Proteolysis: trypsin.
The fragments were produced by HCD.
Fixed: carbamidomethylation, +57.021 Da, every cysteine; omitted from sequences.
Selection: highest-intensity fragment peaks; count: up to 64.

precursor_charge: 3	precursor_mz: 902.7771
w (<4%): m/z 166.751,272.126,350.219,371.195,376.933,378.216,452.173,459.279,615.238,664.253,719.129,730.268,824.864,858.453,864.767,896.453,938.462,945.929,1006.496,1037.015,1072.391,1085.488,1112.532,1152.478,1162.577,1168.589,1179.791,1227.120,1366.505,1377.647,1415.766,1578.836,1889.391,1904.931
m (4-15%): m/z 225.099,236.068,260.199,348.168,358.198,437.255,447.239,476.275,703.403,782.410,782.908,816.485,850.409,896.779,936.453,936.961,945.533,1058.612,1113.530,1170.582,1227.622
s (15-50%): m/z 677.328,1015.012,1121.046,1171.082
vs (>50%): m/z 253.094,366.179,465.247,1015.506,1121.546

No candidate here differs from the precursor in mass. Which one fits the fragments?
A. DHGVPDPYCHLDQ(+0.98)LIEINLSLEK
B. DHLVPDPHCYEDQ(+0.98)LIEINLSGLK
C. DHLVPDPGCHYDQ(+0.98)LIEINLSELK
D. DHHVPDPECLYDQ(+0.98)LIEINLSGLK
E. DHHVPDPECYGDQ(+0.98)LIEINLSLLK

Answer: C (DHLVPDPGCHYDQ(+0.98)LIEINLSELK). The b and y ions that match come to 10 for A, 10 for B, 20 for C, 4 for D and 3 for E.

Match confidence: near certain
What each peak is:
mz,ion
260.199,y2
476.275,y4
703.403,y6
816.485,y7
945.533,y8
1058.612,y9
1415.766,y12
1578.836,y13
858.453,y14²⁺
938.462,y15²⁺
1015.506,y17²⁺
1121.546,y19²⁺
1171.082,y20²⁺
1227.622,y21²⁺
253.094,b2
366.179,b3
465.247,b4
677.328,b6
824.864,b14²⁺
945.929,b16²⁺
1006.496,y17-H2O²⁺
1112.532,y19-H2O²⁺
1162.577,y20-NH3²⁺
348.168,b3-H2O
447.239,b4-H2O
225.099,a2
437.255,a4
896.779,parent-H2O³⁺
350.219,internal-HLV
452.173,internal-PGCH
615.238,internal-PGCHY
664.253,internal-PDPGCH
730.268,internal-PGCHYD